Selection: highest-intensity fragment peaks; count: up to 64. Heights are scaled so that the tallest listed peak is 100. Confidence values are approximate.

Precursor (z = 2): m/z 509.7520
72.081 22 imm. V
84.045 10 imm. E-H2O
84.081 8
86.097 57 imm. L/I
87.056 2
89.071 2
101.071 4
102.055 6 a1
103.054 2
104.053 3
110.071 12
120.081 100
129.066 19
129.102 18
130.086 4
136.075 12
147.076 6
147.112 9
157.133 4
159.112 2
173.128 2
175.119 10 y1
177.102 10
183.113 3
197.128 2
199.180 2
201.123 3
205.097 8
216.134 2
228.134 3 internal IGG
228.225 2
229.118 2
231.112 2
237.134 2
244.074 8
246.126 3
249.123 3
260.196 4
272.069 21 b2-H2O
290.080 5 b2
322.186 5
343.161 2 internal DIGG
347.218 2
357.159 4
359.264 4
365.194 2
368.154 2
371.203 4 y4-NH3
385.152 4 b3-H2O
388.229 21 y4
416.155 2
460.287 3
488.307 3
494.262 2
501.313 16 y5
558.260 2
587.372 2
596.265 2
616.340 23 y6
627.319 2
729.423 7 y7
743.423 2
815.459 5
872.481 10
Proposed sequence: EC(cam)IDIGGVR, very strong, 99%
Chemical formula: C41H71N13O15S
Error: -1.8 ppm
Matched intensity: 40%
Backbone bonds with an ion: 5 of 8
Protein match: L-type lectin-like domain-containing protein (lman2, A0A8P4GA98)
Residues the ladder does not order: E1-C2, G6-V8
Likely interfering peptide: FGGGNVEVLK (2+), giving 147.112: y1, 205.097: b2, 260.196: y2, 359.264: y3, 488.307: y4, 587.372: y5, 815.459: y8, 872.481: y9

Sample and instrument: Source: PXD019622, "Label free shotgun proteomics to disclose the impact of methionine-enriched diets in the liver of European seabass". The sample comes from Dicentrarchus labrax. Liver protein extracted in urea/thiourea/CHAPS, 2-D cleanup, SP3 preparation, Trypsin/LysC digestion; nanoLC on 50 cm C18 EASY-Spray column coupled to Q Exactive, positive DDA top-10 HCD; TOP3 precursor-intensity label-free quantification. Experimental condition: material: liver; time: 85 days of feeding. The peptides result from digestion with trypsin. The experiment used Q Exactive as its mass spectrometer.